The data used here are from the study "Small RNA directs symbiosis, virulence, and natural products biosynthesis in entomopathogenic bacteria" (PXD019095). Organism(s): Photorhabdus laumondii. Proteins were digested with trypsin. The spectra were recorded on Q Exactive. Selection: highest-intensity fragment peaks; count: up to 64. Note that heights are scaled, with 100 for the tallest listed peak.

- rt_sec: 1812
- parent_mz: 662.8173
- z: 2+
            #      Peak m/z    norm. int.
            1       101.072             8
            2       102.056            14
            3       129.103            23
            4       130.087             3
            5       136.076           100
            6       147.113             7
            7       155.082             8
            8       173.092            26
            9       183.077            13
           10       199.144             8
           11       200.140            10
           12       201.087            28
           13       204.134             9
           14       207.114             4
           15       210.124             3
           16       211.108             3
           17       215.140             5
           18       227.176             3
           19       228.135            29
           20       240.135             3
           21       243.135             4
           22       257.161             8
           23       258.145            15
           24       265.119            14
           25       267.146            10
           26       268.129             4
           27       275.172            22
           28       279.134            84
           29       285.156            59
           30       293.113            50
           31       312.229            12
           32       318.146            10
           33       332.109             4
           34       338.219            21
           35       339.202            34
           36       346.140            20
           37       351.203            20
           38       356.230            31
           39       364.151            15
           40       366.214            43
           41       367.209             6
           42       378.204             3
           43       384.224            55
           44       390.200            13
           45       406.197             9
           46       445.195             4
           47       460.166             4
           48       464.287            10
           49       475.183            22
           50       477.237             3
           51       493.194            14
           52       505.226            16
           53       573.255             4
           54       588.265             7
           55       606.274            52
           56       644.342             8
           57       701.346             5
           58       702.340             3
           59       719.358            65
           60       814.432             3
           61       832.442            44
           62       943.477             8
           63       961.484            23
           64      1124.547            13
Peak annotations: 147.113: y1+ +K, 275.172: y2+ +Q, 390.200: y3+ +D, 505.226: y4+ +D, 832.442: y7+ +ILT, 961.484: y8+ +E, 1124.547: y9+ +Y, 201.087: b2+ +EA, 364.151: b3+ +Y, 493.194: b4+ +E, 606.274: b5+ +I, 719.358: b6+ +L, 129.103: y1-H2O+, 130.087: y1-NH3+, 257.161: y2-H2O+, 258.145: y2-NH3+, 814.432: y7-H2O+, 943.477: y8-H2O+, 183.077: b2-H2O+, 346.140: b3-H2O+, 475.183: b4-H2O+, 588.265: b5-H2O+, 701.346: b6-H2O+, 102.056: a1+, 173.092: a2+, 215.140: internal-LT, 227.176: internal-IL, 243.135: internal-EI, 265.119: internal-YE-CO, 293.113: internal-YE, 332.109: internal-TDD, 406.197: internal-YEI, 445.195: internal-LTDD, 460.166: internal-TDDQ, 477.237: internal-AYEI, 101.072: immonium Q, 136.076: immonium Y, 702.340: b6-H2O+ M+1
Candidate peptides:
  EAYEILTDDQK (confidence 0.99)
Molecular formula: C57H89N13O23 | Monoisotopic mass: 1323.6194 Da | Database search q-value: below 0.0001 | Protein match: Chaperone protein DnaJ (dnaJ, Q7N8Y3) | Residues: 52-62